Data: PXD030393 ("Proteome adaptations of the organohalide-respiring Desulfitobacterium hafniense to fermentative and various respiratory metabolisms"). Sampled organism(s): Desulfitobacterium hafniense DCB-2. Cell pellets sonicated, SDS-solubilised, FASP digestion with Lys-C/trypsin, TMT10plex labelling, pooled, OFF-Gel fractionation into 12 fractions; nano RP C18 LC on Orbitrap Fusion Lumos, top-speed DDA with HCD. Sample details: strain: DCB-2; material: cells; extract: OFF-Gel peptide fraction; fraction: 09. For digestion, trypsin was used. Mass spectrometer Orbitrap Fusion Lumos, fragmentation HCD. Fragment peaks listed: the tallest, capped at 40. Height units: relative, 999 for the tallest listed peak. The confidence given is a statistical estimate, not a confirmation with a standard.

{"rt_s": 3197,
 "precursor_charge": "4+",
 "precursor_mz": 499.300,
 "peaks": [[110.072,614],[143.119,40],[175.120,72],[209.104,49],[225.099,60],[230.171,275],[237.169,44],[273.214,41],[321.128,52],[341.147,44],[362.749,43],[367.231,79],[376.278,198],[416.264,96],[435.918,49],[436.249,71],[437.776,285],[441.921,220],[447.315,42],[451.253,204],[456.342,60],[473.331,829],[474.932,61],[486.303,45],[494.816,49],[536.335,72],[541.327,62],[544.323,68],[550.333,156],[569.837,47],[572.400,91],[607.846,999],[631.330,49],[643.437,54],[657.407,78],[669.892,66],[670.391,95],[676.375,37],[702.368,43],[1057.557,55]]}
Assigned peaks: y1 +K[+229.1629] at 376.278, y2 +P at 473.331, y2^2 at 237.169, y3 +V at 572.400, y4 +A at 643.437, b4^2 at 437.776, b5^2 +P at 486.303, b6^2 +Q at 550.333, b7^2 +D at 607.846, b8^2 +H at 676.375, b8^3 at 451.253, b9^3 +A at 474.932, b6-H2O^2 at 541.327, a1 at 273.214, HA internal at 209.104, PQD internal at 341.147, immonium H at 110.072, tag ion at 230.171
Best hit: [+229.1629]-AK[+229.1629]SEPQDHAVPK[+229.1629] [almost certain, 99%]
Calculated monoisotopic mass: 1993.1565 Da | Backbone bonds with an ion: 8 of 11 | Species: Desulfitobacterium hafniense | Measured neutral mass: 1993.171 Da | Residues whose order the peaks leave open: A1-E4